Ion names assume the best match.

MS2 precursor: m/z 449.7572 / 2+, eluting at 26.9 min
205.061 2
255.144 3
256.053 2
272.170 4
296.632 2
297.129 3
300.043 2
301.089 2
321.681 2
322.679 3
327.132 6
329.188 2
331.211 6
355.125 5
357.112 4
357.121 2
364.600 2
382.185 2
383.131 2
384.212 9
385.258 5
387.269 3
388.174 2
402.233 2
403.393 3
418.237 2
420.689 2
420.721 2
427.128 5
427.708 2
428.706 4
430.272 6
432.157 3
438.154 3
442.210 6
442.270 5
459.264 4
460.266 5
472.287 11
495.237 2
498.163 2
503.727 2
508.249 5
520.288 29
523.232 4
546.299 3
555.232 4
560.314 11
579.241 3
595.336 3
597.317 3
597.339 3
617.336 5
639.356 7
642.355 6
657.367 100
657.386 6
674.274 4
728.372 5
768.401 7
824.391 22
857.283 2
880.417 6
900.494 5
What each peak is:
y3 +GVR 331.211
y4 +Q 459.264
y5 +T 560.314
y6 +P 657.367
y6^2+ 329.188
y6-H2O 639.356
y7-NH3 768.401
y7-H2O^2+ 384.212
Ranked matches:
- IQPTQGVR [0.95]
Formula: C38H67N13O12 | Theoretical neutral mass: 897.5032 Da | Precursor mass error: -3.7 ppm | Matched intensity: 37% | Bond coverage: 4 of 7 | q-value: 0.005 | Protein: Amidophosphoribosyltransferase (purF, A0A0H3C8U0) | Species: Caulobacter vibrioides | Observed mass: 897.500 Da | Specificity: one end was not made by the enzyme | Stretches of unproven order: I1-Q2, G6-R8

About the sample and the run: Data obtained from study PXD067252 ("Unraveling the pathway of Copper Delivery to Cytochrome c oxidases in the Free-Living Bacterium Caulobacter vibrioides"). The specimen is from Caulobacter vibrioides NA1000. Sample details: strain: NA1000; material: whole cells. The digest was prepared with trypsin. Source instrument: timsTOF Pro.